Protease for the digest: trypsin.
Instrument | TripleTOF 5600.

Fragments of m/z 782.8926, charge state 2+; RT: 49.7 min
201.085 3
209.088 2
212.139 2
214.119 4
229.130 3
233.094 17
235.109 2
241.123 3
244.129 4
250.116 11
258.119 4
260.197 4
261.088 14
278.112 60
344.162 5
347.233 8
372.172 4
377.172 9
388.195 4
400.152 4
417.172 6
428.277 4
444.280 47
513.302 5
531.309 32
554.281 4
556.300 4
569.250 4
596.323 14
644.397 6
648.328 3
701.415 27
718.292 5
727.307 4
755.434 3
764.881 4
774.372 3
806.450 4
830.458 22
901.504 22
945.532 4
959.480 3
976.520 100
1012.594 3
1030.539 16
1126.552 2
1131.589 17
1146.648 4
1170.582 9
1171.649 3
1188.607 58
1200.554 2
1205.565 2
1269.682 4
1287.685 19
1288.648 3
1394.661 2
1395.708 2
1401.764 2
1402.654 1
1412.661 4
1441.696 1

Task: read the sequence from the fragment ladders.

With a charge of 2+, the precursor at m/z 782.8926 amounts to 1563.771 Da as a neutral molecule.

y ions, from the C-terminus, starting at water plus a proton (19.018):
y2 260.197: +241.179 = a gap, perhaps K + L/I
y3 347.233: +87.036 = S
y4 444.280: +97.047 = P
y5 531.309: +87.029 = S
y6 644.397: +113.088 = L/I
y7 701.415: +57.018 = G
y8 830.458: +129.043 = E
y9 901.504: +71.046 = A
y10 1030.539: +129.035 = E
y11 1131.589: +101.050 = T
y12 1188.607: +57.018 = G
y13 1287.685: +99.078 = V
From the final y ion to the whole peptide (MH+): 277.09 = a gap, perhaps N + Y

Together the steps give [gap 277.09]VGTEAEGLSPS[gap 241.179], with each open stretch written as its mass. Mass does not tell L from I, so L stands for either.

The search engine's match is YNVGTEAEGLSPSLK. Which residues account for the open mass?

YN weighs 277.106, for the gap of 277.09.
LK weighs 241.179, for the gap of 241.179.
Total: 1563.778 Da calculated, 1563.771 Da from the precursor.

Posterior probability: 99%
Ion assignments: 278.112 (b2), 1188.607 (y12), 444.280 (y4), 531.309 (y5), 701.415 (y7), 901.504 (y9), 830.458 (y8), 1287.685 (y13), 1131.589 (y11), 1030.539 (y10), 261.088 (b2-NH3), 250.116 (a2), 347.233 (y3), 417.172 (b4-NH3), 644.397 (y6), 513.302 (y5-H2O), 214.119 (NV internal), 260.197 (y2), 201.085 (EA internal), 774.372 (parent-NH3++), 1200.554 (b12-H2O)